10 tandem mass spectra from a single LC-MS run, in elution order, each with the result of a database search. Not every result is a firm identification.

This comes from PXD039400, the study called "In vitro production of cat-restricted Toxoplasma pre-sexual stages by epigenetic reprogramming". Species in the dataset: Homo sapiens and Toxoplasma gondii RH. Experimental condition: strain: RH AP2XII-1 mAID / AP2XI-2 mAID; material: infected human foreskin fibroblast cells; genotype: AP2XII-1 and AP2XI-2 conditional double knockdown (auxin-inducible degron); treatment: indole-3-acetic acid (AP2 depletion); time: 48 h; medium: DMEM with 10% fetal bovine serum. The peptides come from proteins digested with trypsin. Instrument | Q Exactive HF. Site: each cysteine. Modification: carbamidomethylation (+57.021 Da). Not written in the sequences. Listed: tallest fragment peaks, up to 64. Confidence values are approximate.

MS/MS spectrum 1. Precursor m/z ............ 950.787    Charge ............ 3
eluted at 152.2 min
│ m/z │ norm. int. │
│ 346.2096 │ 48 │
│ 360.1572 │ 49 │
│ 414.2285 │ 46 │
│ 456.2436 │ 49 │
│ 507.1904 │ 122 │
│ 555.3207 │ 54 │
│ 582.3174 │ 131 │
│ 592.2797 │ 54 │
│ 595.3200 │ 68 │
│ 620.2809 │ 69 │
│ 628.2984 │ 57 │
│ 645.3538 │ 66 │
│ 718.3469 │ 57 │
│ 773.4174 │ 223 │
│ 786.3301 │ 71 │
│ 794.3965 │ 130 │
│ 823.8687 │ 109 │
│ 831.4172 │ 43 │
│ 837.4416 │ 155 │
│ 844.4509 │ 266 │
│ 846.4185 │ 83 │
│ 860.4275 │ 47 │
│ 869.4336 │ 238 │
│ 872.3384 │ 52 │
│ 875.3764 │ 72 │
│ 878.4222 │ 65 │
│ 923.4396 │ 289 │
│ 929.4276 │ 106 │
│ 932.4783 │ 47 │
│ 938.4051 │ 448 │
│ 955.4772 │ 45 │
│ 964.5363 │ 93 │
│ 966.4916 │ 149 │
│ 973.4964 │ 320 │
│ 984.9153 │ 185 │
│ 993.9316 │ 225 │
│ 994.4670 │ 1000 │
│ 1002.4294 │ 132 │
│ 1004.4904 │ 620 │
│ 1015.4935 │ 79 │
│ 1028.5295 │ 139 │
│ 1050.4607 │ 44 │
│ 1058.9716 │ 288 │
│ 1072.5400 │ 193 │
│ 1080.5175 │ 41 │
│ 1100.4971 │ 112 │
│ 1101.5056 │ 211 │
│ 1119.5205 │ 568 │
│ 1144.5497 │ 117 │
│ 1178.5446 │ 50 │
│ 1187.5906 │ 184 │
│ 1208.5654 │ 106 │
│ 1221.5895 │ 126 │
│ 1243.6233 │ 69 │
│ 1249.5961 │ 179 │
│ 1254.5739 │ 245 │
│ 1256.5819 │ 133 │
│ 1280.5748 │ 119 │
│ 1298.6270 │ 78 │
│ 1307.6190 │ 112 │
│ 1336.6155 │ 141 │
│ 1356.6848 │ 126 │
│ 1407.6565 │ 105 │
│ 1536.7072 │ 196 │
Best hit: unassigned

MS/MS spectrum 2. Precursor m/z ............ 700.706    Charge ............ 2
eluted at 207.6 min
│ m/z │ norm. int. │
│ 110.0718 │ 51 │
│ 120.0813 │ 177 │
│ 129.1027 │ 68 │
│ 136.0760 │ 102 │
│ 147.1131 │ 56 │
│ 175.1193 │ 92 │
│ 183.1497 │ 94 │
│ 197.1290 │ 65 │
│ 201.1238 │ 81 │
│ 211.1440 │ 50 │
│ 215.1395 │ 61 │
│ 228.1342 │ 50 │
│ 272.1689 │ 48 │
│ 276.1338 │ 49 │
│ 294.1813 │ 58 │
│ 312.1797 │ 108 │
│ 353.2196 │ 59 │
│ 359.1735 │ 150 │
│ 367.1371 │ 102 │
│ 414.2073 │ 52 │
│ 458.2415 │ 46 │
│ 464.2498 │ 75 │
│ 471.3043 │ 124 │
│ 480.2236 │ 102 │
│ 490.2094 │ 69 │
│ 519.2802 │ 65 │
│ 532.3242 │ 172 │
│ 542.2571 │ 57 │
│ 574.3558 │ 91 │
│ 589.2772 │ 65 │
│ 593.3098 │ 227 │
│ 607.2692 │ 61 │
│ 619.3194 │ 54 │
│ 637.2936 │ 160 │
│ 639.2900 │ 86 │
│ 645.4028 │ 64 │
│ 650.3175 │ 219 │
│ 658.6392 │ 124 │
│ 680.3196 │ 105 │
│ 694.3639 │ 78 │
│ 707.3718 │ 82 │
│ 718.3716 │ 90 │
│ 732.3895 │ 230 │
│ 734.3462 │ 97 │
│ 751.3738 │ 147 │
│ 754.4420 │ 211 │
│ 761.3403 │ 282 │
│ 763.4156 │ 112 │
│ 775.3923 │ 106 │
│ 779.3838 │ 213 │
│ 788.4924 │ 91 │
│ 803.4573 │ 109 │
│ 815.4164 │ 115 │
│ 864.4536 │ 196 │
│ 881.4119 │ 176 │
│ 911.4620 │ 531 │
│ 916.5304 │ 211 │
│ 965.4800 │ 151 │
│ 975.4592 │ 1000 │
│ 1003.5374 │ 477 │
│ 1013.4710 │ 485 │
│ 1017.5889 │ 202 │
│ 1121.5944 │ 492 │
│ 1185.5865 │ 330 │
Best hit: none found

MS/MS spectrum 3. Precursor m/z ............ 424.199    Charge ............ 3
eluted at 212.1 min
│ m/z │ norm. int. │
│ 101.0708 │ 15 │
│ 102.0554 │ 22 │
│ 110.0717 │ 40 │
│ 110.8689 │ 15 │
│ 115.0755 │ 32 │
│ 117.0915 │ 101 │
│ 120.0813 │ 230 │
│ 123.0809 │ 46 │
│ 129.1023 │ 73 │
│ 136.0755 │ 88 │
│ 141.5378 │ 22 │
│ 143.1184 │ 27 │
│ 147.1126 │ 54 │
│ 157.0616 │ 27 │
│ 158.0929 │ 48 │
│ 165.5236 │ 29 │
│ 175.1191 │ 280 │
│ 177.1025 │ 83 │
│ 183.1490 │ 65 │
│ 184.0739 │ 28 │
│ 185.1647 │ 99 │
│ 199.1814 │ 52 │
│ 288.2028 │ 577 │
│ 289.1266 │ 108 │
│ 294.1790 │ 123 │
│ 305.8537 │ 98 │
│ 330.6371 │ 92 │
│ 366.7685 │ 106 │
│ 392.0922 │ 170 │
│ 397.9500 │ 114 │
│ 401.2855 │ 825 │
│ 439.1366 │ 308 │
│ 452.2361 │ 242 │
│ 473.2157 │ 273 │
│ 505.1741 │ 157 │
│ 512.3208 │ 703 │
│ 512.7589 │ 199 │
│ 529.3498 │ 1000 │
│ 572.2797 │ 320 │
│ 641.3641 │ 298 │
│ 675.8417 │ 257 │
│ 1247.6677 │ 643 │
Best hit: no confident match

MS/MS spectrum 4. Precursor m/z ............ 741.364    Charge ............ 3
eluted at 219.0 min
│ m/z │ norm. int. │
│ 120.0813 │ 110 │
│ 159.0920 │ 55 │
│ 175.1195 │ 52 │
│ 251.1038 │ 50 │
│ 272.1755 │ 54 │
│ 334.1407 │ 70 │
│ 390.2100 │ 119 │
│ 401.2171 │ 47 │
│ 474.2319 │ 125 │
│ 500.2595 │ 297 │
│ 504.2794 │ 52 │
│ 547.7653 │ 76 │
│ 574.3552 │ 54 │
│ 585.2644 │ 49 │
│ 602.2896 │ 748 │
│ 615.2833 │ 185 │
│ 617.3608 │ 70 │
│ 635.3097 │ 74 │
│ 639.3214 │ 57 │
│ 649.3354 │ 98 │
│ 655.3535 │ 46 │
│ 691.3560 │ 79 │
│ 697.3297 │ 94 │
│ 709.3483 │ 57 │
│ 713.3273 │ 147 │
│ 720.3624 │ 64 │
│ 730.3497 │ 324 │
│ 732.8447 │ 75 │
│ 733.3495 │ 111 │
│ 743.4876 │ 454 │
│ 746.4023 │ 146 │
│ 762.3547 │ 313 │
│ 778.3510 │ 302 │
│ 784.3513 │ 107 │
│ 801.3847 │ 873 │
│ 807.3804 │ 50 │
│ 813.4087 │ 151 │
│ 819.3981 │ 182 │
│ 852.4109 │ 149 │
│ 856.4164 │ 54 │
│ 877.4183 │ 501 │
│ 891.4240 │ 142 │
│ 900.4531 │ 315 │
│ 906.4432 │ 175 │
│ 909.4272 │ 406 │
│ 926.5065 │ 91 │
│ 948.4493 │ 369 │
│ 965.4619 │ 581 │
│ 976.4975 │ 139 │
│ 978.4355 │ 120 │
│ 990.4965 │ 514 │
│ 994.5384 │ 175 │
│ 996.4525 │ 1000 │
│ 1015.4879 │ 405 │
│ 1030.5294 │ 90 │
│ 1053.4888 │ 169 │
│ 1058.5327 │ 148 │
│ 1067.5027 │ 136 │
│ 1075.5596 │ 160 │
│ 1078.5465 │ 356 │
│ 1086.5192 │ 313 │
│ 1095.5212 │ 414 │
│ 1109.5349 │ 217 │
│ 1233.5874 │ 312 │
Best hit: not identified

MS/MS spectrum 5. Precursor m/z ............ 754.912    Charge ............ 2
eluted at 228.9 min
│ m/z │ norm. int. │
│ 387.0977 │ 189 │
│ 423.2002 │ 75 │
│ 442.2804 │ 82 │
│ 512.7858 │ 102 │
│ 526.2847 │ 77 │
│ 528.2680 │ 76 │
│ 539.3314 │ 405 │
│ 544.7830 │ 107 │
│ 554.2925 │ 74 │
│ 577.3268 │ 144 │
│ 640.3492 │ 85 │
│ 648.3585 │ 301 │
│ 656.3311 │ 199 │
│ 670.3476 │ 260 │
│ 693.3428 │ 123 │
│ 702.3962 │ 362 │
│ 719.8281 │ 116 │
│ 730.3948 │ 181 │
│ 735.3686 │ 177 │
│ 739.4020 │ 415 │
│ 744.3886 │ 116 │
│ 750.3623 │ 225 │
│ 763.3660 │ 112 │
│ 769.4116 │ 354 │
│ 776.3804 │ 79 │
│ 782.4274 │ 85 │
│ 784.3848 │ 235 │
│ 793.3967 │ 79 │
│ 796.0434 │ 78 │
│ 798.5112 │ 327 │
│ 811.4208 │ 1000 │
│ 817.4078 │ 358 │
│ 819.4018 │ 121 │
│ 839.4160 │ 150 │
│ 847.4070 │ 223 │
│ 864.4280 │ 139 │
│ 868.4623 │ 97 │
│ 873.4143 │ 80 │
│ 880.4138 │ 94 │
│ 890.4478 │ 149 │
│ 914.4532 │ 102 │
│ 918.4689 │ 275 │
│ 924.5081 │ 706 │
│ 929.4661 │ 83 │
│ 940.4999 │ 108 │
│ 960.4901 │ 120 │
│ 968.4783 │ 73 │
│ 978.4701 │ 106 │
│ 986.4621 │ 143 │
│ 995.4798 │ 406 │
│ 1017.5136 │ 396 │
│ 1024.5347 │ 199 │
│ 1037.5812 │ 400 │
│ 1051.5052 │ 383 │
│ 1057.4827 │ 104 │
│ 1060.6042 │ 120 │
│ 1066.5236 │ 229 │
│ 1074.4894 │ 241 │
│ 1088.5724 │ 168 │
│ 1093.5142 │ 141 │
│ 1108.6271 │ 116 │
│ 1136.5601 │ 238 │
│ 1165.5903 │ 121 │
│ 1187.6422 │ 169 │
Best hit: unknown

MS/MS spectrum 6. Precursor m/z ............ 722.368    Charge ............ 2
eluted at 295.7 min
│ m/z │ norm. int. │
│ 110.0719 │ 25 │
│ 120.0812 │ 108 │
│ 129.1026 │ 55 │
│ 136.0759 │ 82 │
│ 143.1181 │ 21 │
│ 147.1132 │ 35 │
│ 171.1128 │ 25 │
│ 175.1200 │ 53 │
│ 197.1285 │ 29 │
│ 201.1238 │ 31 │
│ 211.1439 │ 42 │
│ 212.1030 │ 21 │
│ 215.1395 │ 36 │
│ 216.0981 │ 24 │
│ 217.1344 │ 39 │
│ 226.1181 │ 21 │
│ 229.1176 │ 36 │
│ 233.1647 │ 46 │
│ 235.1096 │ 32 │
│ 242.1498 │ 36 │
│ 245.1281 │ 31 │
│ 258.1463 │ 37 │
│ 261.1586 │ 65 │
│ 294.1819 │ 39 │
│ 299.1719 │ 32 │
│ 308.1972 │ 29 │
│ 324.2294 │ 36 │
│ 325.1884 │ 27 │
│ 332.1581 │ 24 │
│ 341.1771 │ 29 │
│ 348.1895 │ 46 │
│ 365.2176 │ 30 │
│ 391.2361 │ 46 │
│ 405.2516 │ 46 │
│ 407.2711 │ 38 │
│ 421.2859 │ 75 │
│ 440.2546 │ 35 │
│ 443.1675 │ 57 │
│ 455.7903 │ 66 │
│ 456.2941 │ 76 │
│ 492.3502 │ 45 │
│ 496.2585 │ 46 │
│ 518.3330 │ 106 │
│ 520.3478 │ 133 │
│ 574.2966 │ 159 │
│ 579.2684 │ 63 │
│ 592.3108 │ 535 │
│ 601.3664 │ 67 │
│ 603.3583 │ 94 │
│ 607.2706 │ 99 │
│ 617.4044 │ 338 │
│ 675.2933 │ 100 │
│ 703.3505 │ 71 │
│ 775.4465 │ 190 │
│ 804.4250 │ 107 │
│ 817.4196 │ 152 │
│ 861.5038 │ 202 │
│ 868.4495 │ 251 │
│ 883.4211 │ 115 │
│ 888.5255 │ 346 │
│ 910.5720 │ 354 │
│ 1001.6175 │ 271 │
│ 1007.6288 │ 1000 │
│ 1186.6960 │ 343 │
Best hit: no reliable match

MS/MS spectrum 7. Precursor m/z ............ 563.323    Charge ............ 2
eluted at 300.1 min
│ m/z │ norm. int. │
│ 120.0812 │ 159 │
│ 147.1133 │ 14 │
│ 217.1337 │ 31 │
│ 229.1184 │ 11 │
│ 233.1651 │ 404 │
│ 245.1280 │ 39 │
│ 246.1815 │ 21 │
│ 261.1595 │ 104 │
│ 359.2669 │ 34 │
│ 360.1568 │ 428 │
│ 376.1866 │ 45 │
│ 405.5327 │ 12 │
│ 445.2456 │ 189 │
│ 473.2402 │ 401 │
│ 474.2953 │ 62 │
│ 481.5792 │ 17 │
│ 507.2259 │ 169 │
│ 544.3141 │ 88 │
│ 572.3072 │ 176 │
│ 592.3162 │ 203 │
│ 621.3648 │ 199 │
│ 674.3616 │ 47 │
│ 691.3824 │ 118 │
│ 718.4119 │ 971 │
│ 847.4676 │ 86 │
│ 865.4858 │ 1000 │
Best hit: FIFPFDLVK
Reliability: 98%
Elemental formula: C59H84N10O12; Calculated mass: 1124.6270 Da; Explained intensity: 87%; Bond coverage: 7 of 8; Protein: Rhoptry protein ROP2A (BN1205_030050, B9QMZ2); Position in protein: 336-344
Labelled peaks: 120.0812 (immonium F); 147.1133 (y1); 217.1337 (internal-FP-CO); 229.1184 (internal-DL); 233.1651 (a2); 245.1280 (internal-FP); 246.1815 (y2); 261.1595 (b2); 359.2669 (y3); 360.1568 (internal-PFD); 376.1866 (internal-FDL); 473.2402 (internal-PFDL); 474.2953 (y4); 507.2259 (internal-FPFD); 572.3072 (internal-PFDLV); 621.3648 (y5); 718.4119 (y6); 847.4676 (y7-H2O); 865.4858 (y7)

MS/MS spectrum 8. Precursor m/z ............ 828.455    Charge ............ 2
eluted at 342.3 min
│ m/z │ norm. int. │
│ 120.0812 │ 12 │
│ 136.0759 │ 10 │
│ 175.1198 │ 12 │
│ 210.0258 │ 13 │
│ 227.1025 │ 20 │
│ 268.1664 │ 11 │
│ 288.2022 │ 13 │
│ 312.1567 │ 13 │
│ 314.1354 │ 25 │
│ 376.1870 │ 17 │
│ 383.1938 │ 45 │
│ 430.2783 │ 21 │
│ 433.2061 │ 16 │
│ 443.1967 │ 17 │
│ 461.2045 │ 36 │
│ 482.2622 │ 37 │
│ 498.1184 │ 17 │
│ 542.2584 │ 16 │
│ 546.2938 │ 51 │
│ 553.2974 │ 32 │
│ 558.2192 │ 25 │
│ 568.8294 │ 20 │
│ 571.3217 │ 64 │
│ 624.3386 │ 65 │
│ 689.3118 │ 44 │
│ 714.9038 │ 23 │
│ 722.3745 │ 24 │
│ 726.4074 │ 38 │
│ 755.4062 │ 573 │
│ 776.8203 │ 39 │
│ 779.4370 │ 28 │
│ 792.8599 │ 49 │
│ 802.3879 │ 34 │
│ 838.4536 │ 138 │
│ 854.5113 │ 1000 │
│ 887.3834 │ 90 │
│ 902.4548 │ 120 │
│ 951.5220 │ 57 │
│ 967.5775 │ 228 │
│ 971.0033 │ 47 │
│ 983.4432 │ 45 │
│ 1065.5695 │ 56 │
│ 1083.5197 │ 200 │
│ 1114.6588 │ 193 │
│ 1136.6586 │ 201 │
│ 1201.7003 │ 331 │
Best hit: IDPESFLPLVDALAR
Reliability: 90%
Elemental formula: C76H122N18O23; Calculated mass: 1654.8930 Da; Explained intensity: 47%; Bond coverage: 6 of 14; Protein: Protein transport protein SEC31 (BN1205_014910, A0A125YQS3); Position in protein: 496-510
Labelled peaks: 120.0812 (immonium F); 175.1198 (y1); 227.1025 (internal-PE); 314.1354 (internal-PES); 430.2783 (y4); 461.2045 (internal-PESF); 689.3118 (b6); 802.3879 (b7); 854.5113 (y8); 967.5775 (y9); 1114.6588 (y10); 1201.7003 (y11)

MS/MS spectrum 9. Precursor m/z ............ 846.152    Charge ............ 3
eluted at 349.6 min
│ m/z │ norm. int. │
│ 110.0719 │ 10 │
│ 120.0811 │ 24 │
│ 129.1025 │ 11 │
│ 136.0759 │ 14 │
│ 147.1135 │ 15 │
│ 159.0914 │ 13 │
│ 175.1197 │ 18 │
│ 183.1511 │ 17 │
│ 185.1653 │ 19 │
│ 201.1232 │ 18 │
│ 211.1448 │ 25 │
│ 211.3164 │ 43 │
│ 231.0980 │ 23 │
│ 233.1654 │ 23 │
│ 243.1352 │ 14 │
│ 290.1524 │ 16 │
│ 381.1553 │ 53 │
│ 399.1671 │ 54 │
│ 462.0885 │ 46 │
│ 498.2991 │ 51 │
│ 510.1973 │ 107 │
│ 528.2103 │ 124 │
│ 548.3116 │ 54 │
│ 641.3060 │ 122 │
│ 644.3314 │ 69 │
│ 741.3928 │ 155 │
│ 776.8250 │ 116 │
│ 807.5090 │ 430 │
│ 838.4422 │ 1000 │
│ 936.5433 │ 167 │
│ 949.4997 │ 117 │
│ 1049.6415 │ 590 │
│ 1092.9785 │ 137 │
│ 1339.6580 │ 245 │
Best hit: SLPLPLPLLPALSDSALPPPPSSTR
Reliability: 60%
Close rivals: another sequence or form, 40%
Labelled peaks: 175.1197 (y1); 201.1232 (b2); 644.3314 (y6); 741.3928 (y7); 838.4422 (y8)

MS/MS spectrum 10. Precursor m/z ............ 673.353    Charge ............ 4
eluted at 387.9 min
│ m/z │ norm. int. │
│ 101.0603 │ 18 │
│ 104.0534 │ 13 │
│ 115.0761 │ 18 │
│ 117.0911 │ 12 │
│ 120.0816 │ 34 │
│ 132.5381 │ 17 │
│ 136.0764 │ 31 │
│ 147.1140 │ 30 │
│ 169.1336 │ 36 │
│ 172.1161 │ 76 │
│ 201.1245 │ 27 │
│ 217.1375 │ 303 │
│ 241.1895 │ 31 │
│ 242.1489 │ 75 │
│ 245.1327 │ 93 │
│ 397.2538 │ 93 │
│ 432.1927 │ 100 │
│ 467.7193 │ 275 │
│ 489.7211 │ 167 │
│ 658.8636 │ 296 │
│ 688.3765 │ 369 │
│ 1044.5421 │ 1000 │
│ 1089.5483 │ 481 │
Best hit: not identified